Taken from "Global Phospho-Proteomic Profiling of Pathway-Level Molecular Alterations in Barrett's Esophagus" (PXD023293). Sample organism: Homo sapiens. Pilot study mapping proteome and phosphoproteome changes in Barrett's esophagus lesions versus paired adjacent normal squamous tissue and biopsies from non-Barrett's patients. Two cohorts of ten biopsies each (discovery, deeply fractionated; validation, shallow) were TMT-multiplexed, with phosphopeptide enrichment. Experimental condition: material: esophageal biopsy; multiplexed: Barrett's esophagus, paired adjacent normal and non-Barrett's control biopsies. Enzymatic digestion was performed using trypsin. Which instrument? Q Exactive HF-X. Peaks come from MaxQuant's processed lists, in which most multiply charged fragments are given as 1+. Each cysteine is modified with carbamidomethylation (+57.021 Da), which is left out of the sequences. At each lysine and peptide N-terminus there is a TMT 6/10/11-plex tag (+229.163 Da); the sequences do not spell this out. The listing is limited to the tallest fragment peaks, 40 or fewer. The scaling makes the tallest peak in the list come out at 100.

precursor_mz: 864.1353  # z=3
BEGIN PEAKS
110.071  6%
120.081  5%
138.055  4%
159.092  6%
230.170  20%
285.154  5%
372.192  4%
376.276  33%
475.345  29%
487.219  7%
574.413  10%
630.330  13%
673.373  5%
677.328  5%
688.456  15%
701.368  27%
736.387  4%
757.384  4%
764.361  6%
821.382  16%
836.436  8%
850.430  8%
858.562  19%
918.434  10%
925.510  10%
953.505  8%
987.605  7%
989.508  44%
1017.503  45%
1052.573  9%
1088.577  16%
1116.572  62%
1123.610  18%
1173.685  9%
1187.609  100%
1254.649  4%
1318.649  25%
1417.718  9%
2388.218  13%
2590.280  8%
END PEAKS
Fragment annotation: 376.276 [y_1 +K] | 475.345 [y_2 +V] | 574.413 [y_3 +V] | 688.456 [y_4 +N] | 858.562 [y_6 +GL] | 987.605 [y_7 +E] | 1173.685 [y_8 +W] | 677.328 [b_3 +YM[Oxidation]H] | 764.361 [b_4 +S] | 821.382 [b_5 +G] | 918.434 [b_6 +P] | 1017.503 [b_7 +V] | 1116.572 [b_8 +V] | 1187.609 [b_9 +A] | 1318.649 [b_10 +M] | 1417.718 [b_11 +V] | 757.384 [b_5-CH4SO] | 953.505 [b_7-CH4SO] | 1052.573 [b_8-CH4SO] | 1123.610 [b_9-CH4SO] | 1254.649 [b_10-CH4SO] | 989.508 [a_7] | 1088.577 [a_8] | 285.154 [GLN internal] | 110.071 [imm. H] | 159.092 [imm. W] | 230.170 [whole tag]
Possible peptides:
1. YM[Oxidation]HSGPVVAMVWEGLNVVK (prob. 0.99)
Molecular formula: C113[13C]8H190N26[15N]2O30S2
Error: -0.5 ppm
Explained intensity: 82%
Bond coverage: 15 of 18
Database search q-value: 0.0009
Neutral mass: 2589.384 Da
Residues whose order the peaks leave open: Y1-H3, G14-L15